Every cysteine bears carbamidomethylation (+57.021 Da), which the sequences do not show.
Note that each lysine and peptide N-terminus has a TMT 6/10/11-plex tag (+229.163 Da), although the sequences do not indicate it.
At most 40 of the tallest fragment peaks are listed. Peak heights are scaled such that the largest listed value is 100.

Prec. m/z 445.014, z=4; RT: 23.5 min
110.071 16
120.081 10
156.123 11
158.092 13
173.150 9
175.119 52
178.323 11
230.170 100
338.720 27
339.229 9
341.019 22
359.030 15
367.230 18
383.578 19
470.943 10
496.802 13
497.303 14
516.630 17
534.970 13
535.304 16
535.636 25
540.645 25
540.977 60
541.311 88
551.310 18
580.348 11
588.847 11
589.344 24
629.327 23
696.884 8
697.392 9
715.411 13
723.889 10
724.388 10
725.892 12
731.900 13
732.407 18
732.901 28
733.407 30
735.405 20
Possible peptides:
  HFDKDKSGR: 0.98
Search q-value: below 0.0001 | Residues the ladder does not order: F2-D3, K4-D5, K6-G8
Fragment assignments: [(110.071, "immonium H"), (120.081, "immonium F"), (158.092, "y1-NH3"), (175.119, "y1"), (230.170, "intact tag"), (338.720, "y4++"), (367.230, "b1"), (383.578, "y6+++"), (470.943, "y8+++"), (551.310, "b5++"), (629.327, "b3"), (697.392, "y8-NH3++")]

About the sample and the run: The material is from Homo sapiens. Experimental condition: material: cultured cells. The peptides come from proteins digested with trypsin. For these measurements the instrument was Orbitrap Fusion Lumos and fragmentation was done by HCD.